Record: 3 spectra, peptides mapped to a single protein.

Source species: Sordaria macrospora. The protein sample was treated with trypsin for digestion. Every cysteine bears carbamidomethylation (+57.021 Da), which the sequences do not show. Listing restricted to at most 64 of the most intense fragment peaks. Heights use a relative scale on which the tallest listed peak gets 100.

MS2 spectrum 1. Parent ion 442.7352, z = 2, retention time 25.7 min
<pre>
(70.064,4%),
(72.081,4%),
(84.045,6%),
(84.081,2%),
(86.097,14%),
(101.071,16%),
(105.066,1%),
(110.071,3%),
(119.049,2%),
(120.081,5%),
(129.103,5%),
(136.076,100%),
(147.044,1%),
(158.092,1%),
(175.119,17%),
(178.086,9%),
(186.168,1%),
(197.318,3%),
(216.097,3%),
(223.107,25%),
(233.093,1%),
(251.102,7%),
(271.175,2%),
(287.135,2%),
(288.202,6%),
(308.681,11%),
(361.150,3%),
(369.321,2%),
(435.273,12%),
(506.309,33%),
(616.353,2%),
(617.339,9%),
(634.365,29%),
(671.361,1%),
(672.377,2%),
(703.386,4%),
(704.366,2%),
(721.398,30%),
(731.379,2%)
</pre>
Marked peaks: 175.119 y1 +R, 288.202 y2 +L, 435.273 y3 +F, 506.309 y4 +A, 634.365 y5 +Q, 721.398 y6 +S, 251.102 b2 +YS, 158.092 y1-NH3, 271.175 y2-NH3, 617.339 y5-NH3, 703.386 y6-H2O, 704.366 y6-NH3, 233.093 b2-H2O, 361.150 b3-H2O, 223.107 a2, 216.097 internal SQ, 287.135 internal SQA, 84.045 imm Q-NH3, 86.097 imm L/I, 101.071 imm Q, 120.081 imm F, 136.076 imm Y
Interpretation: YSQAFLR - very high

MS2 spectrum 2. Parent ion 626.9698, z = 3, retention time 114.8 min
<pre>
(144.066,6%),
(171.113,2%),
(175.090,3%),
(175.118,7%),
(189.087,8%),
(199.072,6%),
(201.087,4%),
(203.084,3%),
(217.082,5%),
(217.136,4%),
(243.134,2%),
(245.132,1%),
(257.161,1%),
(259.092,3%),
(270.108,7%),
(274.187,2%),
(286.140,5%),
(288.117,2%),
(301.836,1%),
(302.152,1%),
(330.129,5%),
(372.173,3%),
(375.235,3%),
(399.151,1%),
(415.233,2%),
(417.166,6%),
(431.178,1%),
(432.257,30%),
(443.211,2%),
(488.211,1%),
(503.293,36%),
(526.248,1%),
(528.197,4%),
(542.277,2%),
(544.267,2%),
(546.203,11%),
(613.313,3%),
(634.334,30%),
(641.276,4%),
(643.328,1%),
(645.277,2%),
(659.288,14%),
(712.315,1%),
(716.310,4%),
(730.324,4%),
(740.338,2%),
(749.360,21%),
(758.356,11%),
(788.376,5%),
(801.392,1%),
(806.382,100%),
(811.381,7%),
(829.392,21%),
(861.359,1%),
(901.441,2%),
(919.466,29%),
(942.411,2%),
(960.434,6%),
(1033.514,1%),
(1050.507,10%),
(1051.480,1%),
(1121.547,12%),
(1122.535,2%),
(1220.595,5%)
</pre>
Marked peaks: 175.118 y1 +R, 274.187 y2 +V, 375.235 y3 +T, 432.257 y4 +G, 503.293 y5 +A, 634.334 y6 +M, 749.360 y7 +D, 806.382 y8 +G, 919.466 y9 +L, 1050.507 y10 +M, 1121.547 y11 +A, 217.082 b2 +DT, 288.117 b3 +A, 546.203 b5 +EE, 659.288 b6 +I, 758.356 b7 +V, 829.392 b8 +A, 960.434 b9 +M, 257.161 y2-NH3, 415.233 y4-NH3, 788.376 y8-H2O, 199.072 b2-H2O, 270.108 b3-H2O, 399.151 b4-H2O, 528.197 b5-H2O, 641.276 b6-H2O, 811.381 b8-H2O, 189.087 a2, 171.113 internal VA, 175.090 internal AM-CO, 201.087 internal AE, 203.084 internal AM, 217.136 internal ML-CO, 243.134 internal EI, 245.132 internal ML, 259.092 internal EE, 286.140 internal LGD, 302.152 internal VAM, 330.129 internal AEE, 372.173 internal EEI, 431.178 internal TAEE, 443.211 internal AEEI
Interpretation: DTAEEIVAMLGDMAGTVR - very high

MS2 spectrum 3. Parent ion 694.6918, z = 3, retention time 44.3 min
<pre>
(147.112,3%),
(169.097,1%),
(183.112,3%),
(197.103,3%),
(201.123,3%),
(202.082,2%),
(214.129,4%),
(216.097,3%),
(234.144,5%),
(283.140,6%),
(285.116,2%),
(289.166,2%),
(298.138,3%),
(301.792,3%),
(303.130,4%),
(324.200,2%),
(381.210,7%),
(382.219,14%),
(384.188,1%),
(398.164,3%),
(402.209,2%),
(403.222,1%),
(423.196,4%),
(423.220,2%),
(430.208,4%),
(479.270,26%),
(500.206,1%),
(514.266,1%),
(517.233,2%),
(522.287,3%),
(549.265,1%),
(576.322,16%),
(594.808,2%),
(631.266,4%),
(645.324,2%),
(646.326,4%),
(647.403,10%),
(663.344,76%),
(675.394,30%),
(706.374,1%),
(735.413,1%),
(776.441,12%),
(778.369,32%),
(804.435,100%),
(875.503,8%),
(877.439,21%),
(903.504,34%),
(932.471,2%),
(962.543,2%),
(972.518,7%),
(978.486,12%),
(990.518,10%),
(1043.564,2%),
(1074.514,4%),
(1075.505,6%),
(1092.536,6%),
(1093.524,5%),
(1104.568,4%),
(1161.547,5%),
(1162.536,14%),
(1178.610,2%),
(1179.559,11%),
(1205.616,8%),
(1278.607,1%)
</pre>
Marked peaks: 147.112 y1 +K, 234.144 y2 +S, 381.210 y3 +F, 663.344 y6 +PNA, 778.369 y7 +D, 877.439 y8 +V, 978.486 y9 +T, 1092.536 y10 +N, 1179.559 y11 +S, 214.129 b2 +GR, 382.219 b4 +PA, 479.270 b5 +P, 576.322 b6 +P, 675.394 b7 +V, 804.435 b8 +E, 903.504 b9 +V, 1104.568 b11 +SN, 1205.616 b12 +T, 549.265 y5-NH3, 1074.514 y10-H2O, 1075.505 y10-NH3, 1161.547 y11-H2O, 1162.536 y11-NH3, 197.103 b2-NH3, 972.518 b10-H2O, 594.808 b12-NH3²⁺, 776.441 a8, 875.503 a9, 169.097 internal PA, 183.112 internal TV-H2O, 201.123 internal TV, 202.082 internal SN, 216.097 internal NT, 283.140 internal PNA, 285.116 internal SNT-H2O, 303.130 internal SNT, 398.164 internal DPNA, 423.220 internal PPVE, 430.208 internal PNAF, 522.287 internal PPVEV
Interpretation: GRPAPPVEVSNTVDPNAFSK - very high

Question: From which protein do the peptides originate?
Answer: Actin cytoskeleton-regulatory complex protein SLA1 (SMACR_00471, A0A8S9A407).

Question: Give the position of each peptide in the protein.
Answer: DTAEEIVAMLGDMAGTVR (361-378), YSQAFLR (681-687), GRPAPPVEVSNTVDPNAFSK (752-771).

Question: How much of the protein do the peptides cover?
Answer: Of the 1174 residues in the protein, the peptides cover 45, or 4%.